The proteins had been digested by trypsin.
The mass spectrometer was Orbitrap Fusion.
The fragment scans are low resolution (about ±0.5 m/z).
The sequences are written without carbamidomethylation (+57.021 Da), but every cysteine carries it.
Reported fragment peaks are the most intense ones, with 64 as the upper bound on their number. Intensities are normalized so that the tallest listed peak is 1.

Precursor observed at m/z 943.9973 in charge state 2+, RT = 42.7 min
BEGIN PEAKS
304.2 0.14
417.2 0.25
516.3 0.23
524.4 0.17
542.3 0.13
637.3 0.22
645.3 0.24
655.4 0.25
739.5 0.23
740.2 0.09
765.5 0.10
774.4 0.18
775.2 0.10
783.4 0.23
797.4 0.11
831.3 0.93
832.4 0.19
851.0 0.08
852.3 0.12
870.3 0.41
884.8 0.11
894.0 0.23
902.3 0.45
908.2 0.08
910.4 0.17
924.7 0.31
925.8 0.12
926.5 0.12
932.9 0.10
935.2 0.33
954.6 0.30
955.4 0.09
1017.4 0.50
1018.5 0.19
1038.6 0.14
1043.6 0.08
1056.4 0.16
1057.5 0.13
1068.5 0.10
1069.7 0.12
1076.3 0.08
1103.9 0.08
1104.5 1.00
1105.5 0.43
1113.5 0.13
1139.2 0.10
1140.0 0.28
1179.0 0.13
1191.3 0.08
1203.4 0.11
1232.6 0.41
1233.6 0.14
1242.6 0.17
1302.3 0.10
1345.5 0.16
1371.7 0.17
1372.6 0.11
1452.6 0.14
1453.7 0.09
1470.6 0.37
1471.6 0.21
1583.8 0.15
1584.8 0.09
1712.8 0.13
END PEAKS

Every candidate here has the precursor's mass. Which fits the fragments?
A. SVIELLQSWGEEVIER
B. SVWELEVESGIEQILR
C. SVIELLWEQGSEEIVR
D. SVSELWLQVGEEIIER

SVIELLQSWGEEVIER, listed as A.

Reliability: 99%
Peak assignments:
y2 304.2
y3 417.2
y4 516.3
y5 645.3
y6 774.4
y7 831.3
y8 1017.4
y9 1104.5
y10 1232.6
y11 1345.5
y14++ 851.0
b5 542.3
b6 655.4
b7 783.4
b8 870.3
b10 1113.5
b11 1242.6
b12 1371.7
b13 1470.6
b14 1583.8
b15 1712.8
b5-H2O 524.4
b6-H2O 637.3
b7-H2O 765.5
b13-H2O 1452.6
prec-H2O++ 935.2
y6 M+1 775.2
y7 M+1 832.4
y8 M+1 1018.5
y9 M+1 1105.5
y10 M+1 1233.6
b12 M+1 1372.6
b13 M+1 1471.6
b14 M+1 1584.8